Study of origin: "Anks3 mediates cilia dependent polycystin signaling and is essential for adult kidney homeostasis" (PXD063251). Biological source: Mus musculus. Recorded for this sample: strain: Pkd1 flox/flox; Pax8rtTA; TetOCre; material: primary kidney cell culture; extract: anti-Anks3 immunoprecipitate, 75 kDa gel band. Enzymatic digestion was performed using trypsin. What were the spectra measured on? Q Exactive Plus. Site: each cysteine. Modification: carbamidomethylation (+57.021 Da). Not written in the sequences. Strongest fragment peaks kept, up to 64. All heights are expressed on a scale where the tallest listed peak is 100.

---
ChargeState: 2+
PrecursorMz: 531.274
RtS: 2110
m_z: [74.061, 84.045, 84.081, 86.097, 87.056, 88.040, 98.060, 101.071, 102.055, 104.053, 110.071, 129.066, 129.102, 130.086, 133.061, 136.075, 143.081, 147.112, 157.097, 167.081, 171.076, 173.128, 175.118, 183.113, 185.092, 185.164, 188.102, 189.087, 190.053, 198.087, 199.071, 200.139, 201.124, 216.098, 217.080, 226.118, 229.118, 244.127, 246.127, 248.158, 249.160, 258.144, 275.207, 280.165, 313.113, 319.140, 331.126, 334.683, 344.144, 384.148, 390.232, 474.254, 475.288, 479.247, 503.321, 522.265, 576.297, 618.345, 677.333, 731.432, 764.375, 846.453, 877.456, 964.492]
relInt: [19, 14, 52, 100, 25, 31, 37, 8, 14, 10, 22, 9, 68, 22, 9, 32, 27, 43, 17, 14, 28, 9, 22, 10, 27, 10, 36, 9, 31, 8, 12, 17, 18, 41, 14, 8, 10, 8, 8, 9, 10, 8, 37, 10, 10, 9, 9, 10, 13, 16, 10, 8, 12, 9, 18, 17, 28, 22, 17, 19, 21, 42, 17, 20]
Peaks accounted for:
  147.112 y1 +K
  479.247 y5
  576.297 y6 +P
  764.375 y8 +ST
  877.456 y9 +L
  964.492 y10 +S
  185.092 b2 +PS
  129.102 y1-H2O
  130.086 y1-NH3
  167.081 b2-H2O
  280.165 b3-H2O
  157.097 a2
  522.265 prec-H2O^2
  74.061 immonium T
  84.081 immonium K-NH3
  86.097 immonium L/I
Candidate: PSLSTPSSASK
Match probability: 90%
Monoisotopic mass: 1060.5401 Da
Explained intensity: 37%
Backbone bonds with an ion: 6 of 10
Observed mass: 1060.533 Da
Stretches of unproven order: S4-T5, S7-S10
Probably co-isolated: NTDIDLDKK (2+), giving b2 216.098, y2 275.207, b3 331.126, y3 390.232, y4 503.321, y5 618.345, y6 731.432, y7 846.453